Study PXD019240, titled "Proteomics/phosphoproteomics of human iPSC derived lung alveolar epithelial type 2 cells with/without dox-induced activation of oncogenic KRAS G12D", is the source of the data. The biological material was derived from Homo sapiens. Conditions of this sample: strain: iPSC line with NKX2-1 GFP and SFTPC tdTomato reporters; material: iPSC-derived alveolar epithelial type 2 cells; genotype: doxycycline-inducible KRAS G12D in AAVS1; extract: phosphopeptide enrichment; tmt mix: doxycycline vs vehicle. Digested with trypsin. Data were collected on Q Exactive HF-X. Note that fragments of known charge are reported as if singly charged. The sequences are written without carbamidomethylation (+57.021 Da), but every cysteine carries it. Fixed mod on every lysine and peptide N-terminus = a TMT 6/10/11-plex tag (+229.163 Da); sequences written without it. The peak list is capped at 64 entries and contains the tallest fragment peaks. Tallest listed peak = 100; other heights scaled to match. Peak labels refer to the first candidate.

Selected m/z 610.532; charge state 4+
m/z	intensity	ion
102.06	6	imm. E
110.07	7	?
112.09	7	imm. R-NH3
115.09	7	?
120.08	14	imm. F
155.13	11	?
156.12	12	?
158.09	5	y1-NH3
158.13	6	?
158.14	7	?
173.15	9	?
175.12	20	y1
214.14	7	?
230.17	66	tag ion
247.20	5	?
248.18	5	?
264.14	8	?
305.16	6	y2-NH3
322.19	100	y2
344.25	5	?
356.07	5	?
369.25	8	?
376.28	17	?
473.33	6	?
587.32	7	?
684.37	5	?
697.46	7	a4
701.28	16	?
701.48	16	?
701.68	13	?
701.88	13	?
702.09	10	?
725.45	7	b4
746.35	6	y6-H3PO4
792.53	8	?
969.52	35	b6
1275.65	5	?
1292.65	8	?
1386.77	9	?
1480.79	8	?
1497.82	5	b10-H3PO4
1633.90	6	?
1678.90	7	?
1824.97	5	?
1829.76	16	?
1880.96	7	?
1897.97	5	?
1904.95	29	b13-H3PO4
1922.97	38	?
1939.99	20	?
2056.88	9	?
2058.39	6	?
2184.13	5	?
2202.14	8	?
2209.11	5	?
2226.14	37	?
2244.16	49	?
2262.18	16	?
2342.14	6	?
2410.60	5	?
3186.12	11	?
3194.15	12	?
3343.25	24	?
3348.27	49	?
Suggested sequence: RPLEEDFRRS(+79.97)PT(+79.97)EDFR, probability 0.90
Elemental formula: C96[13C]4H158N29[15N]O37P2; Intensity explained: 35%; Backbone bonds with an ion: 4 of 15; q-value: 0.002; Protein: RNA-binding protein 12B (RBM12B, Q8IXT5); Organism: Homo sapiens; Residues whose order the peaks leave open: R1-E4, E5-D6, F7-D14